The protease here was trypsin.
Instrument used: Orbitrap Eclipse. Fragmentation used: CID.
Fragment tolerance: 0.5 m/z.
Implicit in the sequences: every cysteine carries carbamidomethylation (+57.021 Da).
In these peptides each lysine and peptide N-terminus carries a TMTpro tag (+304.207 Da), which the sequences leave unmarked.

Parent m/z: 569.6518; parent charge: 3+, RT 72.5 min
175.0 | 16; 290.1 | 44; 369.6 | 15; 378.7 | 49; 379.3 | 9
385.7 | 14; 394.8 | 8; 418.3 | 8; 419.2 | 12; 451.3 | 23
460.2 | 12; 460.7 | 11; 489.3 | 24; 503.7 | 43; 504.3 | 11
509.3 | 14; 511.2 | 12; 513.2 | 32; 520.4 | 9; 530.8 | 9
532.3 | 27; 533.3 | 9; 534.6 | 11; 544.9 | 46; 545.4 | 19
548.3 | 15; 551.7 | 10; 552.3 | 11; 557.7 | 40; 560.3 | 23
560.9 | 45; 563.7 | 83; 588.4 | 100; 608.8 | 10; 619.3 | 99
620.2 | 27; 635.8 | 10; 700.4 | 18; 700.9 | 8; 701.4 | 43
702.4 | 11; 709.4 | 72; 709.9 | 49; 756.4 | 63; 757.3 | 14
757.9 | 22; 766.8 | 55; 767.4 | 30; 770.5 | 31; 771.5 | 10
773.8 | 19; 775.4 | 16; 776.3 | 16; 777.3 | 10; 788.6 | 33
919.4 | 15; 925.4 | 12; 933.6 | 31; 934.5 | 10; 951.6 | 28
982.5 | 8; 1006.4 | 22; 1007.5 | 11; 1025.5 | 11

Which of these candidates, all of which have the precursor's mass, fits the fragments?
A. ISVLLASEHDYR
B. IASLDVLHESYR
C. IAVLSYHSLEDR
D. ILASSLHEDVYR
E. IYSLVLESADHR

Candidate C: IAVLSYHSLEDR.

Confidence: 0.99
Annotated peaks: y1 = 175.0, y2 = 290.1, y6^2 = 378.7, b1 = 418.3, y3 = 419.2, y7^2 = 460.2, b2 = 489.3, y8^2 = 503.7, y4 = 532.3, y4+i = 533.3, b7^2 = 544.9, y9^2 or a3 = 560.3, prec-18^3 = 563.7, b3 or b8^2 = 588.4, y5 = 619.3, y5+i = 620.2, b9-18^2 = 635.8, b10-18^2 = 700.4, b4 = 701.4, b4+i = 702.4, b10^2 = 709.4, y6 = 756.4, y6+i = 757.3, b11-18^2 = 757.9, b11^2 = 766.8, b5-18 = 770.5, b5-18+i = 771.5, b5 = 788.6, y7 = 919.4, b6-18 = 933.6, b6-18+i = 934.5, b6 = 951.6, y8 = 1006.4, y8+i = 1007.5